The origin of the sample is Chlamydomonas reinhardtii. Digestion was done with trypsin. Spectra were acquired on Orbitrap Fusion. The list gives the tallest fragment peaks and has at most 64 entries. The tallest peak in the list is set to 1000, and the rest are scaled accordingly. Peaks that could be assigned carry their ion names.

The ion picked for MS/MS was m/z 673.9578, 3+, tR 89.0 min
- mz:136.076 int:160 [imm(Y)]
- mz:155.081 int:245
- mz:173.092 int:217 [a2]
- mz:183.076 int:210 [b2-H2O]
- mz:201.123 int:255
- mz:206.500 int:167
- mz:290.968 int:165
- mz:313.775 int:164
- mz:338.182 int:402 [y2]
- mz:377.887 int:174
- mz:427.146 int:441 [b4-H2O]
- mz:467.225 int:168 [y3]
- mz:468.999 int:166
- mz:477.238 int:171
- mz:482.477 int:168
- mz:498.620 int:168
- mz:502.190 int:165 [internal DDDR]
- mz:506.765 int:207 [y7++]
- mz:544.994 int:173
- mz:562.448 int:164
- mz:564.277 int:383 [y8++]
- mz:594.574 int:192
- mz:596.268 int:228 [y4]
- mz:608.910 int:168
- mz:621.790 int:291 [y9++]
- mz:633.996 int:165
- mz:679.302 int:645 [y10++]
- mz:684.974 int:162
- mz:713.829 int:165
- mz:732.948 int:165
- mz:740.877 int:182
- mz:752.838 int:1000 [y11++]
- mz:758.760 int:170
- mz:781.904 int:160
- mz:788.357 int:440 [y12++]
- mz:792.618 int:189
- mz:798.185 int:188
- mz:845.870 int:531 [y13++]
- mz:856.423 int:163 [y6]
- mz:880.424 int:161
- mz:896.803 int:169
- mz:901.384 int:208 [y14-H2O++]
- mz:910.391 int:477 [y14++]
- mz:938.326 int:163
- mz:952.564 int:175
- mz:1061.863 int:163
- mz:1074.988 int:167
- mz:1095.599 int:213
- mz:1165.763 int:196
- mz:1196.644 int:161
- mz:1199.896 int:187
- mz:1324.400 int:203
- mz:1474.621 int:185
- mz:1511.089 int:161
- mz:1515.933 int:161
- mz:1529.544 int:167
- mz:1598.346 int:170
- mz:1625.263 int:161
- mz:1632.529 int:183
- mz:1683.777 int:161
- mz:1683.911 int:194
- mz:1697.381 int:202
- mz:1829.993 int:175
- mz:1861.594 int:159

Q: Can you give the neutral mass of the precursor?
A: M = (m/z − 1.00728) × 3 = 2018.852 Da.

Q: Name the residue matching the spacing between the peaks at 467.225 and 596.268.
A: Gap of 129.043 observed, consistent with residue mass 129.043 for glutamate (E).

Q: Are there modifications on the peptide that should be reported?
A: No modification to report.

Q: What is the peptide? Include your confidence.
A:
#1 EAEDAFDDDRFLEEYR - firm